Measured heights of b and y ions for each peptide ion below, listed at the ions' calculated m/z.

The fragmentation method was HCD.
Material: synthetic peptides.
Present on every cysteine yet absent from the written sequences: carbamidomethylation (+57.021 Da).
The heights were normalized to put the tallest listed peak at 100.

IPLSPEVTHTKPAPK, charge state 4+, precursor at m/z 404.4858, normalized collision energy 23
147.113 1 y1
206.631 3 y4²⁺
211.144 13 b2
244.166 5 y2
260.157 1 y7³⁺
293.840 2 y8³⁺
315.203 1 y3
321.203 1 y6²⁺
324.228 1 b3
326.863 4 y9³⁺
389.732 10 y7²⁺
402.228 25 y11³⁺
411.260 9 b4
412.255 6 y4
431.238 11 y12³⁺
440.256 23 y8²⁺
468.933 2 y13³⁺
489.790 33 y9²⁺
501.284 100 y14³⁺
508.313 4 b5
540.350 1 y5
554.311 7 y10²⁺
602.340 1 b11²⁺
602.838 24 y11²⁺
637.356 12 b6
641.398 3 y6
646.354 28 y12²⁺
702.896 6 y13²⁺
736.424 1 b7
778.457 2 y7
879.505 1 y8

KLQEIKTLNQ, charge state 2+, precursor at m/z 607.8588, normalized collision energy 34
147.076 100 y1
242.186 44 b2
261.119 77 y2
370.245 24 b3
374.203 7 y3
421.261 4 b7²⁺
475.251 9 y4
477.803 7 b8²⁺
499.287 22 b4
534.824 16 b9²⁺
603.346 44 y5
612.372 55 b5
716.430 24 y6
740.466 18 b6
841.514 12 b7
845.473 29 y7
954.598 22 b8
973.531 30 y8
1068.641 16 b9
1086.615 21 y9

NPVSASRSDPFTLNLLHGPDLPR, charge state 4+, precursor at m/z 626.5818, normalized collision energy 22
212.103 17 b2
311.171 24 b3
327.682 2 y6²⁺
385.256 6 y3
396.212 8 y7²⁺
398.203 6 b4
449.258 3 y12³⁺
452.754 3 y8²⁺
457.720 34 b9²⁺
469.241 2 b5
506.246 2 b10²⁺
509.296 2 y9²⁺
530.631 24 y14³⁺
566.317 8 y10²⁺
597.336 5 y5
617.323 19 b17³⁺
636.331 5 b18³⁺
650.018 3 y17³⁺
654.357 10 y6
673.383 22 y12²⁺
679.029 16 y18³⁺
702.708 33 y19³⁺
707.024 7 b20³⁺
731.719 100 y20³⁺
746.917 7 y13²⁺
764.741 46 y21³⁺
795.444 43 y14²⁺
797.092 5 y22³⁺
800.410 4 b15²⁺
914.433 3 b9

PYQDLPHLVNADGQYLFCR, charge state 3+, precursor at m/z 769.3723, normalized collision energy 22
175.119 15 y1
261.123 67 b2
389.182 45 b3
426.206 49 b7²⁺
482.218 44 y3
482.748 75 b8²⁺
504.209 25 b4
532.282 70 b9²⁺
589.304 25 b10²⁺
595.302 38 y4
617.293 34 b5
624.822 34 b11²⁺
682.336 65 b12²⁺
710.846 16 b13²⁺
728.356 23 y12²⁺
758.365 91 y5
774.876 36 b14²⁺
796.886 17 y13²⁺
845.412 55 y14²⁺
851.405 47 b7
856.407 26 b15²⁺
901.954 27 y15²⁺
943.445 34 y7
959.467 48 y16²⁺
1023.497 100 y17²⁺
1058.472 24 y8
1105.028 33 y18²⁺
1243.552 32 y10

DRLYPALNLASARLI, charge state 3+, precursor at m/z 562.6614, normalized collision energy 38
132.102 3 y1
245.186 2 y2
272.135 3 b2
274.645 1 b4²⁺
323.171 10 b5²⁺
358.690 4 b6²⁺
385.219 5 b3
401.287 4 y3
415.232 4 b7²⁺
472.253 2 b8²⁺
472.324 14 y4
528.795 4 b9²⁺
548.283 44 b4
559.356 88 y5
630.393 100 y6
645.336 2 b5
716.373 86 b6
721.399 1 b13²⁺
743.477 23 y7
829.457 29 b7
857.520 20 y8
943.500 51 b8
970.604 1 y9
1041.641 1 y10
1056.584 1 b9

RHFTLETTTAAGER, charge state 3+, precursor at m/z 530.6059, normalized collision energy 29
175.119 16 y1
221.121 3 b3²⁺
252.132 2 y5²⁺
271.645 18 b4²⁺
294.167 9 b2
302.656 6 y6²⁺
304.162 2 y2
328.187 14 b5²⁺
353.180 2 y7²⁺
361.183 32 y3
392.709 55 b6²⁺
432.220 72 y4
441.236 15 b3
443.233 25 b7²⁺
493.756 4 b8²⁺
503.257 83 y5
542.283 31 b4
544.280 3 b9²⁺
579.799 2 b10²⁺
604.305 100 y6
615.317 2 b11²⁺
655.367 30 b5
705.353 41 y7
784.410 38 b6
806.400 33 y8
885.458 15 b7
935.443 11 y9
986.505 6 b8
1048.527 1 y10

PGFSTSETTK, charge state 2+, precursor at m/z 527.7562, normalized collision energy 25
147.113 29 y1
155.081 88 b2
248.160 11 y2
302.150 47 b3
349.208 14 y3
389.182 16 b4
450.719 13 y8²⁺
478.251 7 y4
490.230 8 b5
565.283 26 y5
666.330 44 y6
706.304 8 b7
753.362 68 y7
807.352 4 b8
900.431 62 y8
908.400 6 b9
957.452 100 y9

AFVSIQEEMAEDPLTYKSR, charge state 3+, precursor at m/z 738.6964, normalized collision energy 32
175.119 12 y1
219.113 59 b2
262.151 11 y2
318.181 8 b3
405.213 8 b4
432.751 9 y7²⁺
553.309 10 y4
654.357 11 y5
655.824 9 y11²⁺
720.345 25 y12²⁺
784.867 9 y13²⁺
848.896 8 y14²⁺
864.494 100 y7
948.954 23 y16²⁺
979.521 24 y8
1108.563 18 y9
1179.600 22 y10
1310.641 24 y11
1439.683 8 y12

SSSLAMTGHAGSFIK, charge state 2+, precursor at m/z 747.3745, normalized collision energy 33
147.113 46 y1
175.071 16 b2
260.197 18 y2
262.103 29 b3
375.187 18 b4
407.265 9 y3
408.722 3 y8²⁺
446.225 24 b5
459.246 11 y9²⁺
472.219 4 b10²⁺
494.297 5 y4
524.766 20 y10²⁺
551.319 32 y5
560.284 26 y11²⁺
577.265 6 b6
616.826 16 y12²⁺
622.356 46 y6
660.342 24 y13²⁺
678.313 3 b7
703.858 6 y14²⁺
759.415 30 y7
816.436 66 y8
872.393 6 b9
917.484 99 y9
943.430 6 b10
1000.452 6 b11
1048.524 100 y10
1087.484 9 b12
1119.562 91 y11
1232.646 12 y12
1234.552 16 b13
1319.678 11 y13
1347.636 9 b14